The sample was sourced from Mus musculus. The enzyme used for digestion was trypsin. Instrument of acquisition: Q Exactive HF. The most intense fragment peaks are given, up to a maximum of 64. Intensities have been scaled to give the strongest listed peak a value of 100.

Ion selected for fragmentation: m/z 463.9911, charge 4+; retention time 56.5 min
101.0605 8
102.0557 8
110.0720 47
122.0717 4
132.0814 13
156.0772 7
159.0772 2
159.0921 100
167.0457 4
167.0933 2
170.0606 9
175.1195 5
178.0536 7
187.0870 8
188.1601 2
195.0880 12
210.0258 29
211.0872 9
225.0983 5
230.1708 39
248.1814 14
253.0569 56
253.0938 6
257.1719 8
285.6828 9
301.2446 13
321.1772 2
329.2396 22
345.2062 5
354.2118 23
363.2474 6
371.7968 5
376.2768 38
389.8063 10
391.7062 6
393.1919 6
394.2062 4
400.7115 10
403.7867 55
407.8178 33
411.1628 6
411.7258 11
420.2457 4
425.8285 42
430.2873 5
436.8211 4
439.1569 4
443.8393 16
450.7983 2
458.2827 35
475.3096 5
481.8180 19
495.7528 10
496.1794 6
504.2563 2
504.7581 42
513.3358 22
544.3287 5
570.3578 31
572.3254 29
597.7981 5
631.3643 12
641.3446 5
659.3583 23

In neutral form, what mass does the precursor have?
1851.935 Da, which is the difference m/z − 1.00728 multiplied by 4.

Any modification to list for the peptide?
Yes, specifically a TMT 6/10/11-plex tag on the N-terminus and a TMT 6/10/11-plex tag on K12.

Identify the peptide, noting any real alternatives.
(tmt)-VENSWGEDHGHK(tmt)
Chance of being right: 0.99

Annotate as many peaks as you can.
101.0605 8 none
102.0557 8 imm. E
110.0720 47 imm. H
122.0717 4 none
132.0814 13 none
156.0772 7 none
159.0772 2 none
159.0921 100 imm. W
167.0457 4 none
167.0933 2 int HG-CO
170.0606 9 none
175.1195 5 none
178.0536 7 none
187.0870 8 none
188.1601 2 none
195.0880 12 int HG
210.0258 29 none
211.0872 9 none
225.0983 5 int DH-CO
230.1708 39 intact tag
248.1814 14 none
253.0569 56 none
253.0938 6 int DH
257.1719 8 y2^2
285.6828 9 y3^2
301.2446 13 a1
321.1772 2 none
329.2396 22 b1
345.2062 5 none
354.2118 23 y4^2
363.2474 6 none
371.7968 5 none
376.2768 38 y1
389.8063 10 none
391.7062 6 none
393.1919 6 none
394.2062 4 none
400.7115 10 none
403.7867 55 none
407.8178 33 none
411.1628 6 none
411.7258 11 y5^2
420.2457 4 none
425.8285 42 none
430.2873 5 a2
436.8211 4 none
439.1569 4 int GEDH
443.8393 16 none
450.7983 2 none
458.2827 35 b2
475.3096 5 none
481.8180 19 none
495.7528 10 y7-H2O^2
496.1794 6 none
504.2563 2 none
504.7581 42 y7^2
513.3358 22 y2
544.3287 5 a3
570.3578 31 y3
572.3254 29 b3
597.7981 5 y8^2
631.3643 12 a4
641.3446 5 b4-H2O
659.3583 23 b4